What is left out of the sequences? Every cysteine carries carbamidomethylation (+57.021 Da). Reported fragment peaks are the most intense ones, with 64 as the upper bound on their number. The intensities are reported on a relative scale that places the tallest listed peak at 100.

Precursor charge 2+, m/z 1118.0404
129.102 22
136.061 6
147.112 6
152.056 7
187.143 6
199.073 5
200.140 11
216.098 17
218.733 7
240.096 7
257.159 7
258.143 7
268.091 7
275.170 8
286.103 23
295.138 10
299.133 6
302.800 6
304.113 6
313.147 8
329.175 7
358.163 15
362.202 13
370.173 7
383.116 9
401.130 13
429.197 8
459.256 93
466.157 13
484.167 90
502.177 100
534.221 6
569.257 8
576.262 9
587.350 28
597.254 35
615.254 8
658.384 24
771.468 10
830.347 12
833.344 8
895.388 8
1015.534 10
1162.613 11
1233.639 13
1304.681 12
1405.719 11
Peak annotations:
  502.177 b_5
  459.256 y_4
  484.167 b_5-H2O
  597.254 b_6-H2O
  587.350 y_5
  658.384 y_6
  286.103 b_3
  129.102 y_1-H2O
  216.098 NT internal
  362.202 y_3
  1233.639 y_11
  401.130 b_4
  830.347 b_8
  1304.681 y_12
  1162.613 y_10
  1405.719 y_13
  200.140 AK internal
  1015.534 y_9
  771.468 y_7
  295.138 PSQ-H2O internal
  383.116 b_4-H2O
  313.147 PSQ internal
  275.170 y_2
  429.197 DELA internal
  615.254 b_6
  258.143 y_2-NH3
  268.091 b_3-H2O
  257.159 y_2-H2O
  304.113 SDT internal
  147.112 y_1
  199.073 b_2
Candidate sequences:
  [Gln->pyro-Glu]-QSSDTLNTTAAFDELAKPSQK	secure
Mods: cyclisation to pyroglutamate on the N-terminus; Molecular formula: C95H151N25O37; Theoretical neutral mass: 2234.0703 Da; Matched intensity: 83%; Cleavages seen: 17 of 20; Protein: Ubiquinol oxidase subunit 2 (cyoA, B4EU46); Residues: 240-260; Organism: Proteus mirabilis; Residues the ladder does not order: Q1-S2, N7-T8, D13-E14

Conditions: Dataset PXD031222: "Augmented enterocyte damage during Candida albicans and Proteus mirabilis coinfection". The study covers Candida albicans and Proteus mirabilis HI4320. The sample: strain: HI4320; medium: KBM cell culture medium; treatment: none (unconditioned medium); time: 5 h. For digestion, trypsin was used. Analysis was carried out on Q Exactive HF.